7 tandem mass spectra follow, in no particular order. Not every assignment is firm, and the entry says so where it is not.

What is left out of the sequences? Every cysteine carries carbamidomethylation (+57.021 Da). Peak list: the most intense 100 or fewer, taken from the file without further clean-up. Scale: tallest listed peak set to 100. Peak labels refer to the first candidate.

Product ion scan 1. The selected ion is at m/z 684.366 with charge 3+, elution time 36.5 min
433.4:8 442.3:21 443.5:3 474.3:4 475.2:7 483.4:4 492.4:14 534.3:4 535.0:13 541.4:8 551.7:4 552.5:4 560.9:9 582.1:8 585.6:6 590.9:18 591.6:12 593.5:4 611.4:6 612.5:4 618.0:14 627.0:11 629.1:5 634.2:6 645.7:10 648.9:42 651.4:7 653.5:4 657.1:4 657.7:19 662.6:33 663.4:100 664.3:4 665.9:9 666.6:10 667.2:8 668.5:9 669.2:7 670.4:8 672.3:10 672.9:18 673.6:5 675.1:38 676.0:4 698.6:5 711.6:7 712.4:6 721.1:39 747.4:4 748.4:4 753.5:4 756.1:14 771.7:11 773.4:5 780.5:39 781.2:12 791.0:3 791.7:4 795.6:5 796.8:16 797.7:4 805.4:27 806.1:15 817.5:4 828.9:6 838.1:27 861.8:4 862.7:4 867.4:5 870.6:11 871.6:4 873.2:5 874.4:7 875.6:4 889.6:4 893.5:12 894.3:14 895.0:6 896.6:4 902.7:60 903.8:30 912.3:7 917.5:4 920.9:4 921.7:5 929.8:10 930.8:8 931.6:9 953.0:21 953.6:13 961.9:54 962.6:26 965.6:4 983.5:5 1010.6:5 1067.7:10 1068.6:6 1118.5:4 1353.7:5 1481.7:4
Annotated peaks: 474.3 is y4; 931.6 is y8; 796.8 is y15^2+; 893.5 is b10; 560.9 is b12^2+ +IN; 675.1 is b14^2+ +DL; 902.7 is b18^2+; 953.0 is b19^2+ +T; 838.1 is y16-H2O^2+; 442.3 is b5-H2O; 665.9 is b14-H2O^2+; 780.5 is b16-H2O^2+; 443.5 is b5-H2O M+1
Likeliest peptide: ASSITSGTSTINDLQTLITK, 0.90
PTMs: none | Chemical formula: C86H151N23O34

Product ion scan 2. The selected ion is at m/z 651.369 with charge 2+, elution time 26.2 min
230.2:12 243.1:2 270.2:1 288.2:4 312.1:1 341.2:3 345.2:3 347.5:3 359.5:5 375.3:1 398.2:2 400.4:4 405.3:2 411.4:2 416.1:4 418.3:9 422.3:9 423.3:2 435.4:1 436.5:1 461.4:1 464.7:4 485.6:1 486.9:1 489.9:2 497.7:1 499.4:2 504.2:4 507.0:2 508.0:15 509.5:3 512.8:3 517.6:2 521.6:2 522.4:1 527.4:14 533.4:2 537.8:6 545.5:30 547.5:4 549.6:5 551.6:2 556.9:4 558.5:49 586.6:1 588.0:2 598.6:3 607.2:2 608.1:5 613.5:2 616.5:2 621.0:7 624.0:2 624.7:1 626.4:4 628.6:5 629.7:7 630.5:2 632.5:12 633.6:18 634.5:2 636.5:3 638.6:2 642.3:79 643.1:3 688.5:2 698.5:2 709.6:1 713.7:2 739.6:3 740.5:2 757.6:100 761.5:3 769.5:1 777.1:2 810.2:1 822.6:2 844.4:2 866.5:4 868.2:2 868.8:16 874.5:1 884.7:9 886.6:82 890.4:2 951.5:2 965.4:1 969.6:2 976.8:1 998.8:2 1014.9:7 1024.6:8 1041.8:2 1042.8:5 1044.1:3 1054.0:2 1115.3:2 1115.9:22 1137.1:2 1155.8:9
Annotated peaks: 347.5 is y3 +SIK; 418.3 is y4 +A; 547.5 is y5 +E; 757.6 is y7 +PI; 886.6 is y8 +E; 508.0 is y9^2+ +K; 1115.9 is y10 +T; 558.5 is y10^2+; 608.1 is y11^2+ +V; 288.2 is b3 +SVT; 545.5 is b5 +KE; 884.7 is b8 +PIE; 1042.8 is b10 +AS; 1155.8 is b11 +I; 400.4 is y4-H2O; 739.6 is y7-H2O; 527.4 is b5-H2O; 866.5 is b8-H2O; 1024.6 is b10-H2O
Likeliest peptide: SVTKEPIEASIK, 0.99
PTMs: none | Chemical formula: C57H100N14O20

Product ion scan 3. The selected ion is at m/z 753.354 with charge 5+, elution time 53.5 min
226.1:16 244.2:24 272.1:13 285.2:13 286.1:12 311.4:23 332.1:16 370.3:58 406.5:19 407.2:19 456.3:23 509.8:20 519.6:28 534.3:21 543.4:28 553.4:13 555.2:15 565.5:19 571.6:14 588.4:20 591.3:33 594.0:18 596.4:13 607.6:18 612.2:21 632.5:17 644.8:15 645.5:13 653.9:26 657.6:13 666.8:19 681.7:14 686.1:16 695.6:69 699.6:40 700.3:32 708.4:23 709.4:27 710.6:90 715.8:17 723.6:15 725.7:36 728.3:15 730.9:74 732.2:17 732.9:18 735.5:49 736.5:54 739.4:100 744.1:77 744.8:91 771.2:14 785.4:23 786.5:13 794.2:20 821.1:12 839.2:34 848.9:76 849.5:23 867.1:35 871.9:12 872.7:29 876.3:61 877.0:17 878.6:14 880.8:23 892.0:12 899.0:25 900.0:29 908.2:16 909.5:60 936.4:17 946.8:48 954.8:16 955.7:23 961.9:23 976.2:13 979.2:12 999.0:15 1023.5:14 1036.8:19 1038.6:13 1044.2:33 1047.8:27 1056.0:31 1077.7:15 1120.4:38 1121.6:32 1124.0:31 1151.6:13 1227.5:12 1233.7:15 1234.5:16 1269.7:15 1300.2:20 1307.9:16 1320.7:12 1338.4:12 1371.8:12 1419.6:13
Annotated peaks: 739.4 is y6; 370.3 is y6^2+; 1038.6 is y8 +LW; 1151.6 is y9 +I; 839.2 is y22^3+; 1044.2 is y27^3+; 244.2 is b2 +DK; 785.4 is b13^2+; 909.5 is b24^3+; 1419.6 is b25^2+ +L; 946.8 is b25^3+; 1320.7 is y11-NH3; 226.1 is b2-H2O; 543.4 is y4 or b9^2+
Likeliest peptide: DKEPYSTYTYHSPRPGDDSTQEGILWPVHCVK, 0.90
PTMs: only the fixed ones | Chemical formula: C167H244N44O54S

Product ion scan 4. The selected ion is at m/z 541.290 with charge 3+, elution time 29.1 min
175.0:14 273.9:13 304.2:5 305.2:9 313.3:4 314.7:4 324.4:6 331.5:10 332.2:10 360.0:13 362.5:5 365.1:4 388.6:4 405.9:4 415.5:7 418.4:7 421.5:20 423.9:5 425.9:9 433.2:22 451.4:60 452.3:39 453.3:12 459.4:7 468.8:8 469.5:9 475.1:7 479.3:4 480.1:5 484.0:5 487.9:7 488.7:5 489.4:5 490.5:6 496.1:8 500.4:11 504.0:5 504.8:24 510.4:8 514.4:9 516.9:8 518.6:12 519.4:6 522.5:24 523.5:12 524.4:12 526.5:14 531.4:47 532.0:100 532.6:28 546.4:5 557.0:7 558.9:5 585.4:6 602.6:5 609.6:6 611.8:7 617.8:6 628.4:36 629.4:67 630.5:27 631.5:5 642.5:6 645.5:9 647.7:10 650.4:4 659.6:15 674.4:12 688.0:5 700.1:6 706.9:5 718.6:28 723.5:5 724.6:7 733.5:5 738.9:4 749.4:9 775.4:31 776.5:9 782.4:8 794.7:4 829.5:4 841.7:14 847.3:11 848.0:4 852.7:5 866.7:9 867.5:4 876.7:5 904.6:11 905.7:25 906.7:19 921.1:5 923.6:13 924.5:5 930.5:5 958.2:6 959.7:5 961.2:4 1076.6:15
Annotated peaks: 305.2 is y3 +TGK; 418.4 is y4 +I; 331.5 is y6^2+ +DK; 718.6 is y7 +G; 360.0 is y7^2+; 847.3 is y8 +E; 733.5 is y13^2+; 304.2 is b2 +RF; 433.2 is b3 +E; 775.4 is b6 +ITQ; 904.6 is b7 +E; 659.6 is b11^2+; 629.4 is b5-H2O; 273.9 is b4^2+ or y5^2+; 1076.6 is y10 or b9; 630.5 is b5-H2O M+1; 776.5 is b6 M+1
Likeliest peptide: RFEITQEGDKITGK, 0.99
PTMs: none | Chemical formula: C70H116N20O24

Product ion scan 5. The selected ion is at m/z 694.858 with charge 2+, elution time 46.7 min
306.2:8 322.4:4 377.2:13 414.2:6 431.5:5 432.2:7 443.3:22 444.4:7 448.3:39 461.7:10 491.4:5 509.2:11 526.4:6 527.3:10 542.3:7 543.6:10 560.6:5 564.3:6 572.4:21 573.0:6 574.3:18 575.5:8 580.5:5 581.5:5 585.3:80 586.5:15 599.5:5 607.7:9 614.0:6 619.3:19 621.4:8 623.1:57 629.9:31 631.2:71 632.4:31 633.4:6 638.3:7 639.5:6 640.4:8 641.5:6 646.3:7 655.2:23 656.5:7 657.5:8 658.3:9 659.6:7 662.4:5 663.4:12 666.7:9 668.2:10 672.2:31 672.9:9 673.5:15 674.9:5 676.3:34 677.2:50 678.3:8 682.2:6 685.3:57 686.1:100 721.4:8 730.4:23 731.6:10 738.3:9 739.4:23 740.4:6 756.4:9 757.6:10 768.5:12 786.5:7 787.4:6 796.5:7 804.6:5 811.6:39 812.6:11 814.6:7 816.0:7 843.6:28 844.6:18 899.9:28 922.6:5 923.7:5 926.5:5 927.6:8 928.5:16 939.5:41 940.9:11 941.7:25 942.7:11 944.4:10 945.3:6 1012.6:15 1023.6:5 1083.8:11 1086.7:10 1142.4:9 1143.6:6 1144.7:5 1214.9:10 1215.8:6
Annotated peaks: 306.2 is y2 +MR; 377.2 is y3 +A; 448.3 is y4 +A; 585.3 is y5 +H; 811.6 is y7 +IL; 939.5 is y8 +Q; 1086.7 is y9 +F; 572.4 is y10^2+ +G; 623.1 is y11^2+ +T; 666.7 is y12^2+ +S; 804.6 is b8; 941.7 is b9 +H; 1012.6 is b10 +A; 1083.8 is b11 +A; 922.6 is y8-NH3; 432.2 is b5-H2O; 786.5 is b8-H2O; 663.4 is a7; 686.1 is parent-H2O^2+; 586.5 is y5 M+1; 812.6 is y7 M+1; 942.7 is b9 M+1
Likeliest peptide: GSTGFQILHAAMR, 0.99
PTMs: none | Chemical formula: C60H97N19O17S

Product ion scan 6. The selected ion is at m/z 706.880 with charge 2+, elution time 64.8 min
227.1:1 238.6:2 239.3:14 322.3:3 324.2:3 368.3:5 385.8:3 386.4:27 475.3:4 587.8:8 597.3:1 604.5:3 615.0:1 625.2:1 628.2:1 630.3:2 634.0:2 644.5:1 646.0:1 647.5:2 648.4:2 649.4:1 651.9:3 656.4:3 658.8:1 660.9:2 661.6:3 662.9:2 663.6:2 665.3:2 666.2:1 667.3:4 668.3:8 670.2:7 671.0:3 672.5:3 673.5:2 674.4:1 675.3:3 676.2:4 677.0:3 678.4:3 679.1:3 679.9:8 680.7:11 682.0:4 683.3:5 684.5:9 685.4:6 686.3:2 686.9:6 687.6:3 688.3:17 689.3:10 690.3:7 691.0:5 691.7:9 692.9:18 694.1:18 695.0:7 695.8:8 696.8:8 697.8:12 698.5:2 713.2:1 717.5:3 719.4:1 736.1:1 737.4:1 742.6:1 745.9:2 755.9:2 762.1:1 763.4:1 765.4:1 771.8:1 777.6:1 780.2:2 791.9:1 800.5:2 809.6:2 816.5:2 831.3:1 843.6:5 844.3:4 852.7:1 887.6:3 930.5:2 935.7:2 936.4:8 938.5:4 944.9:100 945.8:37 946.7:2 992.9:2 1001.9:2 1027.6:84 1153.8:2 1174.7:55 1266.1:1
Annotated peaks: 475.3 is y4; 604.5 is y5 +E; 717.5 is y6 +I; 930.5 is y8 +NV; 1027.6 is y9 +P; 1174.7 is y10 +F; 239.3 is b2 +TH; 386.4 is b3 +F; 809.6 is b7; 938.5 is b8 +E; 368.3 is b3-H2O; 678.4 is b6-H2O; 697.8 is parent-H2O^2+
Likeliest peptide: THFPNVIESQLK, 0.99
PTMs: none | Chemical formula: C64H101N17O19

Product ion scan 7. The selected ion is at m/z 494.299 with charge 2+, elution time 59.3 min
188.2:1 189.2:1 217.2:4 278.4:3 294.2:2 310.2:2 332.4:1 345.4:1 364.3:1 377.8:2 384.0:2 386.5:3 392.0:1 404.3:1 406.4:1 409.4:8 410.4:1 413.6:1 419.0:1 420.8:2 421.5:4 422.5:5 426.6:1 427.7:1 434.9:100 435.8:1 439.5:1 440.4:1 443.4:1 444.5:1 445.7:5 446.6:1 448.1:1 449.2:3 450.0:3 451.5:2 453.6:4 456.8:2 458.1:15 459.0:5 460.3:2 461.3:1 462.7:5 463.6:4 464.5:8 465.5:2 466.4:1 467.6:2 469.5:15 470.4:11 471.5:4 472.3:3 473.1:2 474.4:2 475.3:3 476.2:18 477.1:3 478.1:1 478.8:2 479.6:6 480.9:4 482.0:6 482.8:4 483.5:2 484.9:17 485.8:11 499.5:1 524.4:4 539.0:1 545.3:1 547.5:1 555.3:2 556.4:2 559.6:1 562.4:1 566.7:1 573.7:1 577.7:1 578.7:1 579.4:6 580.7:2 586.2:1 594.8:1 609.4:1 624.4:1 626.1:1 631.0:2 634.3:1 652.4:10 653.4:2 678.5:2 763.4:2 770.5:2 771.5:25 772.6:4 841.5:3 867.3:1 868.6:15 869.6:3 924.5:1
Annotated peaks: none made
Likeliest peptide: unassigned

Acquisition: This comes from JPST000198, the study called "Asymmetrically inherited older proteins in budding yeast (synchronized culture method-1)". Sampled organism(s): Saccharomyces cerevisiae. The study looks for older proteins that are asymmetrically kept by budding yeast mother cells during division. Cells were synchronized in G1 with alpha-factor mating pheromone, then grown through one cycle while newly made proteins were labelled with a stable isotope amino acid. Mother and daughter cells were then separated and analysed in three datasets, each split into fractions. The protease used was trypsin. The instrument was LTQ Orbitrap. Expect fragment mass errors of up to 0.5 m/z.